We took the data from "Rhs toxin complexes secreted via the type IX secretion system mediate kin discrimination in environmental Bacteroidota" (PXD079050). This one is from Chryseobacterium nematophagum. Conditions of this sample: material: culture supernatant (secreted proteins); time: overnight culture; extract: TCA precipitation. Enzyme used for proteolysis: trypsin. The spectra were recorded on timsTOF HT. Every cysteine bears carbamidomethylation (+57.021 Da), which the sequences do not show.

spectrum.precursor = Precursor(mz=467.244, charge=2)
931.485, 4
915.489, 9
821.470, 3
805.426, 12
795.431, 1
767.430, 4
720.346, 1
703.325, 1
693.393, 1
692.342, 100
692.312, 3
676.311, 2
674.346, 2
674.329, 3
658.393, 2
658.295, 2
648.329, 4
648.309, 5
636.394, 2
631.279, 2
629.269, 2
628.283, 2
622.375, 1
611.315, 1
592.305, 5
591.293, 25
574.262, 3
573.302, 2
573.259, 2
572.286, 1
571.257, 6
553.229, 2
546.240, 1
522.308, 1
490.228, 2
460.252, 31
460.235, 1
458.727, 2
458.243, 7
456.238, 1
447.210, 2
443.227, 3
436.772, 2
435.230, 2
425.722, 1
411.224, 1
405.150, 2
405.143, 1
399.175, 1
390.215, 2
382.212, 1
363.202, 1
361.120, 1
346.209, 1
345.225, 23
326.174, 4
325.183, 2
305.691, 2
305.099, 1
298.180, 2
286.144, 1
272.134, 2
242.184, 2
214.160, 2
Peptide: QITMDGIR - secure
Modifications: none; Elemental formula: C38H68N12O13S; Calculated mass: 932.4750 Da; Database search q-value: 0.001; Precursor neutral mass: 932.473 Da; Residues the ladder does not order: G6-R8
Peak identities: 692.342 y6, 460.252 y4, 591.293 y5, 345.225 y3, 805.426 y7, 458.243 p-H2O++, 571.257 b5-H2O, 326.174 b3-NH3, 443.227 y4-NH3, 574.262 y5-NH3, 674.329 y6-H2O, 628.283 b6-H2O, 405.143 TMDG internal